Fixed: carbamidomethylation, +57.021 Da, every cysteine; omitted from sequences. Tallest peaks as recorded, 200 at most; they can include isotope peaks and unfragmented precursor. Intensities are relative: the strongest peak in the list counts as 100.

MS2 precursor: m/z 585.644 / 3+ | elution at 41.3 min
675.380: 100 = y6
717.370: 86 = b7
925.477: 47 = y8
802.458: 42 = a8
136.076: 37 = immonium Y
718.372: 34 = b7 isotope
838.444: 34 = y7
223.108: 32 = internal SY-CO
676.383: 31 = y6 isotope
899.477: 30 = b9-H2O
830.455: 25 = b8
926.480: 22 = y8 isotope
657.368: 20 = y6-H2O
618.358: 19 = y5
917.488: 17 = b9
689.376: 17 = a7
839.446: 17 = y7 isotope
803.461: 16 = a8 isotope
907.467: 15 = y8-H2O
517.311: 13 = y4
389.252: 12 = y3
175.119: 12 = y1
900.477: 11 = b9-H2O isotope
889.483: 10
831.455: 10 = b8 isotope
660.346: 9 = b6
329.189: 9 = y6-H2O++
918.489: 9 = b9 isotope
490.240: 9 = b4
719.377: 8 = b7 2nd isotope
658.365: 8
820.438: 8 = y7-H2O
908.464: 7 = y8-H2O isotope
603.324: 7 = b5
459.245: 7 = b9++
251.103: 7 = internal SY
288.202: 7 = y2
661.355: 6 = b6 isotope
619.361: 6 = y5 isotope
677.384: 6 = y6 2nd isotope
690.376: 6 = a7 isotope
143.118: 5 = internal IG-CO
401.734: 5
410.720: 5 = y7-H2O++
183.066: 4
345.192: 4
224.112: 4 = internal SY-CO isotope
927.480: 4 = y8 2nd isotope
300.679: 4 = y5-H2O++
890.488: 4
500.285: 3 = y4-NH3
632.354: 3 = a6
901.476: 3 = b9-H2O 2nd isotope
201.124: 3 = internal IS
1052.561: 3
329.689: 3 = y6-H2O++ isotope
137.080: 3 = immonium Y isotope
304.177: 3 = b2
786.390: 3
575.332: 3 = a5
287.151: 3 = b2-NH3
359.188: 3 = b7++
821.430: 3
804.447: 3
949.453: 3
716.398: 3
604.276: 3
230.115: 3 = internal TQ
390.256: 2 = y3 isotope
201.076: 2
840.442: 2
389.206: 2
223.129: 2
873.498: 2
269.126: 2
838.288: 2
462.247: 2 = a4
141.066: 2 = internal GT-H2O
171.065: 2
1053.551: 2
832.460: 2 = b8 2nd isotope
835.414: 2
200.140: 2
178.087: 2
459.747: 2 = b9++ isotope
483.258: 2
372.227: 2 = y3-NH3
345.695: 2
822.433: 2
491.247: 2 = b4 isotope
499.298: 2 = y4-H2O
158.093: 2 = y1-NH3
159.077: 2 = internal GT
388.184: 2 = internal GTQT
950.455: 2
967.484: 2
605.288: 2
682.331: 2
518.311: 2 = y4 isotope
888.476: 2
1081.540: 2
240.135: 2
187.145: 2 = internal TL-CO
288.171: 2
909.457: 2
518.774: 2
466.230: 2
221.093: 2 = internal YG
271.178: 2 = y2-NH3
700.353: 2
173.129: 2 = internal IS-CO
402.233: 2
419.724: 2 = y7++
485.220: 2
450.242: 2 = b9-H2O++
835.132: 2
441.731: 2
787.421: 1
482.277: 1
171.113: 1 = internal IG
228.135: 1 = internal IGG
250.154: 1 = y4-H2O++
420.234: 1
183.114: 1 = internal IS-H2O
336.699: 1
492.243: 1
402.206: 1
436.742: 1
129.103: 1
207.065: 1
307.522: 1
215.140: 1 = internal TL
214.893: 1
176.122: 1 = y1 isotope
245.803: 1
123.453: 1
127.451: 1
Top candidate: FRGEIGGISYGTQTLR
Reliability: 99%
Alternative assignments: none close
Share of listed intensity explained: 87% | Cleavages seen: 13 of 15 | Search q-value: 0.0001 | Residues whose order the peaks leave open: F1-R2, G3-E4

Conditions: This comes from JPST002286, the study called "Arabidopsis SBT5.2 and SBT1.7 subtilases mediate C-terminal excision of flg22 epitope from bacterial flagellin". The sample: organism: Arabidopsis thaliana; strain: Columbia; material: submerged culture medium; genotype: wild type; medium: B5 liquid medium with 1% sucrose; extract: Lys-C/trypsin digest. Digest: trypsin. Fragment spectra were generated by HCD and measured on Q Exactive.